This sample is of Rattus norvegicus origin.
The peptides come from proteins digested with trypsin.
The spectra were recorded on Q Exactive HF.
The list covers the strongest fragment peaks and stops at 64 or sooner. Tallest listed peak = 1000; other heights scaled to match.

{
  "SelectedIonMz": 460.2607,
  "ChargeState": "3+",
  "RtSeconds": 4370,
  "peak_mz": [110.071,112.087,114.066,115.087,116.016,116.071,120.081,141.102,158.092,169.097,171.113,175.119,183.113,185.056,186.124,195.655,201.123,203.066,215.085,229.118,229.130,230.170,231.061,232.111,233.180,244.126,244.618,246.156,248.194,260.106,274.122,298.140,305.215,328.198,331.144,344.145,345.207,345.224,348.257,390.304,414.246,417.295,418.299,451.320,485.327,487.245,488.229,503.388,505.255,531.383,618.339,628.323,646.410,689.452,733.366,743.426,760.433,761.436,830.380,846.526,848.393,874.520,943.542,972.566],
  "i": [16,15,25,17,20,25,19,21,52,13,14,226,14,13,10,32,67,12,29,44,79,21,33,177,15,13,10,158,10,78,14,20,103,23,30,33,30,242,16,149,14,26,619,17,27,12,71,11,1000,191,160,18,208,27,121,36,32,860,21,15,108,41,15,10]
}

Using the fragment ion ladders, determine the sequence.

The precursor appears at m/z 460.2607 with charge 3+; its neutral mass is 1377.760 Da.

The y series goes from the C-terminus, and its starting value is water plus a proton (19.018):
y1 175.119: +156.101 = R
y2 246.156: +71.037 = A
y3 345.224: +99.068 = V
y4 505.255: +160.031 = C(+57.02)
y5 618.339: +113.084 = L/I
y6 733.366: +115.027 = D
y7 848.393: +115.027 = D
Interval from the last y ion to the full peptide (MH+): 530.37 = a mass that would fit L/I + L/I, after taking off the terminal +304.21

In the b series, reading runs from the N-terminus and begins at a proton (1.007):
b1 418.299: +417.292 = L/I with the terminal +304.21
b2 531.383: +113.084 = L/I
b3 646.410: +115.027 = D
b4 761.436: +115.026 = D
b5 874.520: +113.084 = L/I

The spectrum is assigned to [TMTpro]-ILDDIC[Carbamidomethyl]VAR, calculated mass 1377.761 Da. The ladders do not distinguish L from I.

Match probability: 0.99
Labelled peaks: 112.087 imm. R-NH3, 158.092 y1-NH3, 171.113 int(VA), 175.119 y1, 201.123 int(LD-CO), 203.066 int(DD-CO), 229.118 int(LD), 229.130 y2-NH3, 231.061 int(DD), 232.111 int(C[Carbamidomethyl]V-CO), 244.618 y4-NH3^2, 246.156 y2, 260.106 int(C[Carbamidomethyl]V), 274.122 int(IC[Carbamidomethyl]), 305.215 tag ion, 328.198 y3-NH3, 331.144 int(C[Carbamidomethyl]VA), 344.145 int(LDD), 345.224 y3, 390.304 a1, 418.299 b1, 487.245 y4-H2O, 488.229 y4-NH3, 503.388 a2, 505.255 y4, 531.383 b2, 618.339 y5, 646.410 b3, 733.366 y6, 743.426 b4-H2O, 761.436 b4, 830.380 y7-H2O, 846.526 a5, 848.393 y7, 874.520 b5